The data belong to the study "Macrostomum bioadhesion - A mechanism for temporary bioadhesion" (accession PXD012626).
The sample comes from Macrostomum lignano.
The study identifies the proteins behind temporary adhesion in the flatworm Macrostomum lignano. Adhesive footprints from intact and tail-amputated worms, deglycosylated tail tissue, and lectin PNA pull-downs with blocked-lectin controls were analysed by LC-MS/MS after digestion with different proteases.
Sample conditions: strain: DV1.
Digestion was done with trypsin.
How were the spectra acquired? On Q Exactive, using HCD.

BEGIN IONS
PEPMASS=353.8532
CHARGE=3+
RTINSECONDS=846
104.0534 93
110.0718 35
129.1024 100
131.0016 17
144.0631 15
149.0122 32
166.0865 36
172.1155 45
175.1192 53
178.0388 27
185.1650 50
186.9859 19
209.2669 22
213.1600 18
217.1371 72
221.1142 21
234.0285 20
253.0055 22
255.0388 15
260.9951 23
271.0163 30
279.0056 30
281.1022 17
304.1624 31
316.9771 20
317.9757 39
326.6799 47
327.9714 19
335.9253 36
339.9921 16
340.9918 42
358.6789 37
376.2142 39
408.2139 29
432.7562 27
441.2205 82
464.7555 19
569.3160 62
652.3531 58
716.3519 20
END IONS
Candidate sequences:
  MLVM(ox)KHER | 99%
PTMs: oxidation on M4; Elemental formula: C44H78N14O12S2; Monoisotopic mass: 1058.5365 Da; Error: +1.2 ppm; Intensity explained: 51%; Backbone bonds with an ion: 7 of 7; Observed mass: 1058.538 Da; Residues whose order the peaks leave open: none
Peaks accounted for:
- 104.0534: M immonium
- 110.0718: H immonium
- 175.1192: y1
- 217.1371: a2
- 221.1142: y3(2+)
- 304.1624: y2
- 326.6799: y5-CH4SO(2+)
- 358.6789: y5(2+)
- 376.2142: y6-CH4SO(2+)
- 408.2139: y6(2+)
- 432.7562: y7-CH4SO(2+)
- 441.2205: y3
- 464.7555: y7(2+)
- 569.3160: y4
- 652.3531: y5-CH4SO
- 716.3519: y5